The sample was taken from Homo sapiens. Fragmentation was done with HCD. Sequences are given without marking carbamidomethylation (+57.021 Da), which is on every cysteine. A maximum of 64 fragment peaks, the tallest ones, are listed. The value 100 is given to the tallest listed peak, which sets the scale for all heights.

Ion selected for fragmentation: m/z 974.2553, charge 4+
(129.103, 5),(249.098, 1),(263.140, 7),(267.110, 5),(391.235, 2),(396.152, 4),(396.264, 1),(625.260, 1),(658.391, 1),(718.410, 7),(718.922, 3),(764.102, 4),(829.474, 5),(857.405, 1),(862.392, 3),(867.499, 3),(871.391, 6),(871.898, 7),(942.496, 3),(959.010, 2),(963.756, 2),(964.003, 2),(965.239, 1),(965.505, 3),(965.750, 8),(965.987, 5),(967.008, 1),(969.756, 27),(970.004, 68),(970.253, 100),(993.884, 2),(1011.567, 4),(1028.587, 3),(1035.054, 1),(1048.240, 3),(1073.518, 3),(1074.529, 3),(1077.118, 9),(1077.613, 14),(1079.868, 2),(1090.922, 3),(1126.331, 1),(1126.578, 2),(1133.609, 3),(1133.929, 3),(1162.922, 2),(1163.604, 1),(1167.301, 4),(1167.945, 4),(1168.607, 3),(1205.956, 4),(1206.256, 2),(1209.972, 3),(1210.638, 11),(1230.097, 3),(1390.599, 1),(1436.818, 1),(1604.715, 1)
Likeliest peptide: EHETQQYEYSLPVHPPPLPSQPSLKPQQPGLKPF
Est. probability: 0.90
Modifications: none; Formula: C180H269N45O52; Calculated monoisotopic mass: 3892.9788 Da; Error: +3.4 ppm; Matched intensity: 77%; Bonds covered: 13 of 33; Source protein: Ameloblastin (AMBN, Q9NP70); Order not shown by the fragments: E1-H2, T4-Q5, Q6-L11, P12-V13, P16-L18, P19-Q21, P22-K25, P26-Q28, P29-L31, P33-F34
Annotated peaks:
- 263.140: y(2)
- 391.235: y(3)
- 658.391: y(6)
- 1011.567: y(9)
- 1436.818: y(13)
- 718.922: y(13)(2+)
- 1028.587: y(19)(2+)
- 1077.118: y(20)(2+)
- 718.410: y(20)(3+)
- 764.102: y(21)(3+)
- 829.474: y(23)(3+)
- 1209.972: y(32)(3+)
- 267.110: b(2)
- 396.152: b(3)
- 625.260: b(5)
- 1604.715: b(13)
- 871.391: b(14)(2+)
- 1073.518: b(18)(2+)
- 1168.607: b(31)(3+)
- 249.098: b(2)-H2O
- 1390.599: b(11)-H2O
- 862.392: b(14)-H2O(2+)
- 969.756: p-H2O(4+)
- 970.004: p-NH3(4+)
- 396.264: internal PGLK
- 871.898: b(14)(2+)+i
- 970.253: p-NH3(4+)+i
- 1077.613: y(20)(2+)+i